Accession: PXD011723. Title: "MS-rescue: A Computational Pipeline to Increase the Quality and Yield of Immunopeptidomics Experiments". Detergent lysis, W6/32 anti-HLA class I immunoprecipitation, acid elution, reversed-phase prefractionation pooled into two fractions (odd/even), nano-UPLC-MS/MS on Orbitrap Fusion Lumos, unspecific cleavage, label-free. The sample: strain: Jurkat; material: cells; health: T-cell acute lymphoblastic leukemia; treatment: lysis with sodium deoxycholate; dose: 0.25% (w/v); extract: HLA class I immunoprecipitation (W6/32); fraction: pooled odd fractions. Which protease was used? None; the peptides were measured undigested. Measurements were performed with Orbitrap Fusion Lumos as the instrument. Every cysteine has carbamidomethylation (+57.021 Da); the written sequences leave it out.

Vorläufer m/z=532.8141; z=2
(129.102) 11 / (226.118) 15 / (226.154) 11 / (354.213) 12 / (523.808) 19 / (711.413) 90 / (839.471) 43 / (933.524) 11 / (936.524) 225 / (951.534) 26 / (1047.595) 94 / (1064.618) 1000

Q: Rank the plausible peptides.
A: KPQPRPQTL, probability 0.99

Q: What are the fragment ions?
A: 711.41: y6+, 839.47: y7+, 936.52: y8+, 226.15: b2+, 354.21: b3+, 933.52: b8+, 523.81: precursor-H2O++, 1064.62: precursor+

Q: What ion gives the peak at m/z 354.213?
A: m/z 354.213: b3+, the first 3 residues (KPQ), charge 1+.

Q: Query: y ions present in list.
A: y6, y7 and y8.

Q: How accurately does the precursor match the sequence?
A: Theory gives m/z 532.8142; the error is then -0.2 ppm.

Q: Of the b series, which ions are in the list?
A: b2, b3 and b8.